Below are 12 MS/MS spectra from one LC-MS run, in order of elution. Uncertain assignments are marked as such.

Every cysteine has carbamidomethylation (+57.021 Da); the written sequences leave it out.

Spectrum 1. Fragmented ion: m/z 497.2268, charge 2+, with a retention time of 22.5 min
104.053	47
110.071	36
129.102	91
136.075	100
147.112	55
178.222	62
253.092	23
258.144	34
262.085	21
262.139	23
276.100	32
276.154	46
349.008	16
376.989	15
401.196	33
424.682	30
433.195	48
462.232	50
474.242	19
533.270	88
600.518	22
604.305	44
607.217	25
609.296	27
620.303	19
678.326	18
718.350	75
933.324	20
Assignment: GAM(+15.99)NAAWEK
Probability correct: 99%
Close rivals: none found
Mods: oxidation on M3
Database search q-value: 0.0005
Observed mass: 992.439 Da
Fragment ions: 104.053 immonium M, 129.102 y1-18, 147.112 y1, 258.144 y2-18, 262.085 internal M(+15.99)N, 276.100 b3, 276.154 y2, 401.196 y7-64^2+, 424.682 y7-17^2+, 433.195 y7^2+, 462.232 y3, 533.270 y4, 604.305 y5, 718.350 y6

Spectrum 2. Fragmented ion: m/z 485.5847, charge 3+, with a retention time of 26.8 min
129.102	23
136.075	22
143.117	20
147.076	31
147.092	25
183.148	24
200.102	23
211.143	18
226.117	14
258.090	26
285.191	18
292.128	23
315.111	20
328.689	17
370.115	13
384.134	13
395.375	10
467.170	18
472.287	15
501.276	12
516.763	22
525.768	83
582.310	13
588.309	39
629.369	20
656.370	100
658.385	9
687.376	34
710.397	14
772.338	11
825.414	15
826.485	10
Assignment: SGFLPQDHTPTVR
Probability correct: 90%
Close rivals: none found
Mods: none
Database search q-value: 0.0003
Observed mass: 1453.732 Da
Fragment ions: 292.128 b3, 472.287 y4, 516.763 y9-18^2+, 525.768 y9^2+, 582.310 y10^2+, 710.397 y6, 825.414 y7

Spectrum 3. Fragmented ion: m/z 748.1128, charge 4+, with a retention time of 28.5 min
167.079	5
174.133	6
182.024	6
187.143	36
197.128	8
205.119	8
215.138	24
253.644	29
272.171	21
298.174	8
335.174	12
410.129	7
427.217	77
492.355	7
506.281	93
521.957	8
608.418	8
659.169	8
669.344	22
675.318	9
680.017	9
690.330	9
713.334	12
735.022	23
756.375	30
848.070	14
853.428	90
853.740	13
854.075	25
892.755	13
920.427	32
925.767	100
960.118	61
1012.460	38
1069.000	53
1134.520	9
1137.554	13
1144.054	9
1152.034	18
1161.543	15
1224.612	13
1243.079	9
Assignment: LTTDQLDGFRQEHSHSGGGLPSYPHPR
Probability correct: 90%
Close rivals: none found
Mods: none
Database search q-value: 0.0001
Observed mass: 2988.422 Da
Fragment ions: 187.143 a2, 197.128 b2-18, 205.119 y3^2+, 215.138 b2, 253.644 y4^2+, 272.171 y2, 298.174 b3-18, 335.174 y5^2+, 427.217 y7^2+, 506.281 y4, 669.344 y5, 735.022 y20^3+, 756.375 y6, 853.428 y7, 853.740 y23^3+, 854.075 y23^3+ isotope, 925.767 y25^3+, 1012.460 b19^2+, 1069.000 b20^2+, 1152.034 b22-18^2+, 1224.612 y12

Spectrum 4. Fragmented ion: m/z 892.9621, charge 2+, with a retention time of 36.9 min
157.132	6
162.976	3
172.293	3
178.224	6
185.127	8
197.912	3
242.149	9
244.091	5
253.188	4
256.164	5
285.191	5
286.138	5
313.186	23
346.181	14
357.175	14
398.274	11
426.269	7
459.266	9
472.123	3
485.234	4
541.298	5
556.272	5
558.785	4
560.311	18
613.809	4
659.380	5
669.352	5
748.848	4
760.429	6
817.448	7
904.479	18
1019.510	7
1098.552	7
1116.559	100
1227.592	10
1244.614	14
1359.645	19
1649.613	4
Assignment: AIAGLDQPDSGTVTINGR
Probability correct: 99%
Close rivals: none found
Mods: none
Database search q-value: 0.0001
Observed mass: 1783.910 Da
Fragment ions: 157.132 a2, 185.127 b2, 242.149 internal IAG, 244.091 internal DQ, 256.164 b3, 285.191 a4, 286.138 internal GLD, 313.186 b4, 346.181 y3, 357.175 internal LDQ, 398.274 a5, 426.269 b5, 459.266 y4, 541.298 b6, 558.785 y11^2+, 560.311 y5, 613.809 y12-18^2+, 659.380 y6, 669.352 b7, 760.429 y7, 817.448 y8, 904.479 y9, 1019.510 y10, 1098.552 y11-18, 1116.559 y11, 1227.592 y12-17, 1244.614 y12, 1359.645 y13

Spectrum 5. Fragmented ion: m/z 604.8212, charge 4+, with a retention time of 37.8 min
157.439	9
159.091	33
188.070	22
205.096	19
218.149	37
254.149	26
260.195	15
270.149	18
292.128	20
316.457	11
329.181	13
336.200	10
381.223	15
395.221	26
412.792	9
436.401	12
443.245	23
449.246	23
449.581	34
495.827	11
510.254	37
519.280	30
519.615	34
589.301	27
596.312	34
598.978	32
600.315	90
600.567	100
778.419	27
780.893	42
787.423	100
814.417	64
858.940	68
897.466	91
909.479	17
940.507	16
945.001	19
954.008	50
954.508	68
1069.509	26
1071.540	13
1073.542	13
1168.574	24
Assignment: EGRVPLHTLRADIDYGLYEAK
Probability correct: 90%
Close rivals: none found
Mods: none
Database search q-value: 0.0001
Observed mass: 2415.256 Da
Fragment ions: 218.149 y2, 270.149 b5^2+, 329.181 y3-18, 395.221 b7^2+, 449.246 b12^3+, 449.581 b12^3+ isotope, 510.254 y4, 519.280 y18^4+, 600.315 precursor-18^4+, 600.567 precursor-17^4+, 778.419 b14-18^2+, 787.423 b14^2+, 814.417 y14^2+, 897.466 b16^2+, 945.001 b17-18^2+, 954.008 b17^2+, 954.508 b17^2+ isotope, 1071.540 y9

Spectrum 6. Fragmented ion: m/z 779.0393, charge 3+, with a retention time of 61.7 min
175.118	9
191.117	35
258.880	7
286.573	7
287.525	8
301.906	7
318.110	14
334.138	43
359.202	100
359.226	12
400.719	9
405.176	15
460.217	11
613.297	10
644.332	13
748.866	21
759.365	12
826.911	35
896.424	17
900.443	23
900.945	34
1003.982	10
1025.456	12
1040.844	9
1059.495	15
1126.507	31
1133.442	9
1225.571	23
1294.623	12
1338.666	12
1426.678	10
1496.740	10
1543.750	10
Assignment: AFDAMFGVASIVTEHDVADPSR
Probability correct: 99%
Close rivals: none found
Mods: none
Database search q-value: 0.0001
Observed mass: 2334.096 Da
Fragment ions: 175.118 y1, 191.117 a2, 318.110 internal DAM, 334.138 b3, 359.202 y3, 405.176 b4, 613.297 y11^2+, 644.332 y6, 748.866 y14^2+, 759.365 y7, 826.911 y16^2+, 896.424 y8, 900.443 y17^2+, 900.945 y17^2+ isotope, 1025.456 y9, 1126.507 y10, 1225.571 y11, 1338.666 y12, 1496.740 y14

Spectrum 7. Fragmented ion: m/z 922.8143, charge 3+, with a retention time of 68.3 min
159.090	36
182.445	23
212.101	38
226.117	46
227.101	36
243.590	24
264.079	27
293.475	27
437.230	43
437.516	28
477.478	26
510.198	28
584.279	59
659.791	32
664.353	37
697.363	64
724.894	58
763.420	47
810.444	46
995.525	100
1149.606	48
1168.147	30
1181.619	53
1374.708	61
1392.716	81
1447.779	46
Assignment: LHWVQVGLTDPQPNSVGQLLFFDR
Probability correct: 90%
Close rivals: none found
Mods: none
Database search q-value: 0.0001
Observed mass: 2765.421 Da
Fragment ions: 159.090 immonium W, 212.101 internal PN, 226.117 internal PQ, 437.230 b3, 584.279 y4, 664.353 b5, 697.363 y5, 763.420 b6, 810.444 y6, 995.525 y8, 1149.606 b10, 1181.619 y10, 1374.708 b12, 1392.716 y12

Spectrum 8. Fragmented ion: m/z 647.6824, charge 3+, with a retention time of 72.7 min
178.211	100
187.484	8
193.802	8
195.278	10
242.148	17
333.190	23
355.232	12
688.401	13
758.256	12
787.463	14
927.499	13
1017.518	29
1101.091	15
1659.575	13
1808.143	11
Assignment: AGLLAAEVAQDDVELLWK
Probability correct: 90%
Close rivals: none found
Mods: none
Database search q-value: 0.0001
Observed mass: 1940.025 Da
Fragment ions: 242.148 b3, 333.190 y2, 355.232 b4, 688.401 y5, 787.463 y6, 1017.518 y8

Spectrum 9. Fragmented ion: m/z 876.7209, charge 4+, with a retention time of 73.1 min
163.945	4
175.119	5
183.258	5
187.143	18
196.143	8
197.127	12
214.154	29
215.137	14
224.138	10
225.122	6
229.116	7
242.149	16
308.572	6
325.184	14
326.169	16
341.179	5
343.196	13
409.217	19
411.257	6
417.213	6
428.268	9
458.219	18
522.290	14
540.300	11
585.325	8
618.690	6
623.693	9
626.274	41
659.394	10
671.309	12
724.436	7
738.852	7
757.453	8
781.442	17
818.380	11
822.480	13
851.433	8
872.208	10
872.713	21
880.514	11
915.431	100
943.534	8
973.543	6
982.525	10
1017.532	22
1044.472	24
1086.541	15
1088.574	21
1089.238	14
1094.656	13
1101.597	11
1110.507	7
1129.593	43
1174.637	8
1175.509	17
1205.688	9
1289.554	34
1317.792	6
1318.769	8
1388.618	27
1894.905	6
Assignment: QLTITIEPIRGLPVEKDLVVNMEPFFDAYR
Probability correct: 90%
Close rivals: none found
Mods: none
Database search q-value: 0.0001
Observed mass: 3502.854 Da
Fragment ions: 175.119 y1, 187.143 internal LT-28, 197.127 internal PV, 214.154 a2, 215.137 internal LT, 224.138 b2-18, 225.122 b2-17, 229.116 internal VE, 242.149 b2, 325.184 b3-18, 326.169 b3-17, 343.196 b3, 409.217 y3, 458.219 y7^2+, 540.300 b5-17, 659.394 b12-18^2+, 671.309 y5, 757.453 b14-18^2+, 781.442 b7-18, 818.380 y6, 872.208 precursor-18^4+, 915.431 y7, 943.534 b17-18^2+, 1044.472 y8, 1175.509 y9, 1205.688 b11-17, 1289.554 y10, 1317.792 b12-18, 1318.769 b12-17, 1388.618 y11

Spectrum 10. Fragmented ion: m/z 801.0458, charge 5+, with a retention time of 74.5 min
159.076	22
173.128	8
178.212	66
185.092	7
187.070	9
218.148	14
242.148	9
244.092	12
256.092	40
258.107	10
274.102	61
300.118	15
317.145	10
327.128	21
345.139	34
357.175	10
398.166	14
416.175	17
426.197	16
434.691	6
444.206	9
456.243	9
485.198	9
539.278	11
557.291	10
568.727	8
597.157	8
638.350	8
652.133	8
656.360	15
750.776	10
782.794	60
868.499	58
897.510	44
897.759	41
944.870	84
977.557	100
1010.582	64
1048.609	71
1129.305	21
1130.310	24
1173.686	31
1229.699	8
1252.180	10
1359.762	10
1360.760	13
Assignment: ASDAASLDGALVVLDWAPHRPNGPLPNLLTRLEPLLAK
Probability correct: 90%
Close rivals: none found
Mods: none
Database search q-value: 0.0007
Observed mass: 4000.193 Da
Fragment ions: 159.076 b2, 187.070 internal DA, 218.148 y2, 242.148 internal GAL, 244.092 internal DGA, 256.092 b3-18, 258.107 internal DAA, 274.102 b3, 317.145 a4, 327.128 b4-18, 345.139 b4, 357.175 internal LDGA, 398.166 b5-18, 416.175 b5, 485.198 b6-18, 782.794 y21^3+, 868.499 y23^3+, 977.557 y26^3+, 1010.582 y27^3+, 1129.305 y31^3+, 1173.686 y21^2+, 1359.762 y24^2+

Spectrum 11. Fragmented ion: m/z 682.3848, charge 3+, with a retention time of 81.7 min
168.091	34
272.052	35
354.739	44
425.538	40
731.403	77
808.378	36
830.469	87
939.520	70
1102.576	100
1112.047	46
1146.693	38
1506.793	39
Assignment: VRVADEVLGYIVDIVGATR
Probability correct: 60%
Close rivals: none found
Observed mass: 2044.133 Da
Fragment ions: 731.403 y7, 830.469 y8, 939.520 b9, 1102.576 b10

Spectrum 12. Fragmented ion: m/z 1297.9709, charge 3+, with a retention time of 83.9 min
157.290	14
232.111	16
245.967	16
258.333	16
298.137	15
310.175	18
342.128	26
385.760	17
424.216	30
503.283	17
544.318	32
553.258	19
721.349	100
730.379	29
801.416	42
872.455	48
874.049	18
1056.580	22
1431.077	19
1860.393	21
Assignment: ECVLGSALSPYTPAFDIQQACGTGLQAAIAAADGIAAGR
Probability correct: 60%
Close rivals: none found
Observed mass: 3890.891 Da
Fragment ions: 544.318 y6, 730.379 y8, 801.416 y9, 872.455 y10, 1056.580 y12

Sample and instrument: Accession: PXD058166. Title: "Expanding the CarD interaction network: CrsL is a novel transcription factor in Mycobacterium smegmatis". The origin of the sample is Mycolicibacterium smegmatis. The sample: material: cells; genotype: ApeB-FLAG; treatment: anhydrotetracycline induction; dose: 10 ng/mL anhydrotetracycline; time: stationary phase (24 h); medium: Middlebrook 7H9 with 0.2% glycerol and 0.05% Tween 80; extract: anti-FLAG immunoprecipitation eluate. The protease here was trypsin. The measurements used Orbitrap Fusion Lumos as the mass spectrometer and HCD for fragmentation.